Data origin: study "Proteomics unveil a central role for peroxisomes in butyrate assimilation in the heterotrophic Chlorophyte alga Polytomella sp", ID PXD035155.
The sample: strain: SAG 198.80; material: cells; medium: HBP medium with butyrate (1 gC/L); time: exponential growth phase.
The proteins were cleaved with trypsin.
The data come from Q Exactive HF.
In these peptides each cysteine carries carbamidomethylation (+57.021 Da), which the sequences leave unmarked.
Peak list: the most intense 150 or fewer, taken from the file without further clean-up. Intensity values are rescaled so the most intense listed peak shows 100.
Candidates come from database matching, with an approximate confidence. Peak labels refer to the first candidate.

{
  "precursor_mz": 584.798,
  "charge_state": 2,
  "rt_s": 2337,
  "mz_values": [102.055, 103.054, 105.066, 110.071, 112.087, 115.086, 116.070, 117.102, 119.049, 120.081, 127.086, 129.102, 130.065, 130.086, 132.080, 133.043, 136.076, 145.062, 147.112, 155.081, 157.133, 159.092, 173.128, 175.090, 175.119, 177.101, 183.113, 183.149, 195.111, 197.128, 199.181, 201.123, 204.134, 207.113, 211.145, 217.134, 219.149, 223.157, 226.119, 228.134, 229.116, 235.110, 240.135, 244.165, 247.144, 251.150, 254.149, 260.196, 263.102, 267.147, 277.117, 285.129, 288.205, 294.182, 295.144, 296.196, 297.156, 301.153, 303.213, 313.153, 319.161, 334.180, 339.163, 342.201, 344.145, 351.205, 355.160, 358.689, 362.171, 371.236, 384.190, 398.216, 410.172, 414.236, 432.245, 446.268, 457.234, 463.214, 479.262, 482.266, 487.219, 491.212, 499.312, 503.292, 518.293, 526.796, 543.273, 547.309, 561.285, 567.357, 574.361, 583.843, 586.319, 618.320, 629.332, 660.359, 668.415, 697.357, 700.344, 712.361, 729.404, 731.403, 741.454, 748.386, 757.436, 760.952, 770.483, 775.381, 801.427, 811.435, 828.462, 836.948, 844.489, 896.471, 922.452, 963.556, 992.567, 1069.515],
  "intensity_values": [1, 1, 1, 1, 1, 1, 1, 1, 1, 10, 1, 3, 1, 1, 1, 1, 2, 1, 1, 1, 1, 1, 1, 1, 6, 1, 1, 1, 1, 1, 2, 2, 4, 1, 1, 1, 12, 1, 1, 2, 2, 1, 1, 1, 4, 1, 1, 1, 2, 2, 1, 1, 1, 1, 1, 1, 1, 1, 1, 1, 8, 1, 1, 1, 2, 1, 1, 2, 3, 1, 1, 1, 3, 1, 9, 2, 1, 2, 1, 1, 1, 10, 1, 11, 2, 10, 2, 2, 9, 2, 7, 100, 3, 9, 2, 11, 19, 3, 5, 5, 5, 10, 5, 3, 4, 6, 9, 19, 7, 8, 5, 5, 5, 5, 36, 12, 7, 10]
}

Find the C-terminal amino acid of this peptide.
The residue is lysine (K).

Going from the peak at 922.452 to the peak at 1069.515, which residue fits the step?
Subtraction gives 147.063, which matches the residue mass of phenylalanine (F) (147.068).

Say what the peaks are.
102.055: immonium E
120.081: immonium F
129.102: y(1)-18
130.086: y(1)-17
147.112: y(1)
204.134: y(2)
219.149: a(2)
247.144: b(2)
301.153: y(3)-18
319.161: y(3)
342.201: VEI internal
344.145: DVE internal
362.171: FDV internal
410.172: FFD internal
414.236: y(4)-18
432.245: y(4)
491.212: FDVE internal
543.273: y(5)-18
561.285: y(5)
660.359: y(6)
775.381: y(7)
922.452: y(8)
1069.515: y(9)

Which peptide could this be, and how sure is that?
VFFDVEIDGK
How sure: almost certain

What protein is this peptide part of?
Peptidyl-prolyl cis-trans isomerase (PPAR00522_LOCUS21053, A0A7S0VMG7, Polytomella parva), residues 37 to 46.

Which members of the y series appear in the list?
y1, y2, y3, y4, y5, y6, y7, y8 and y9.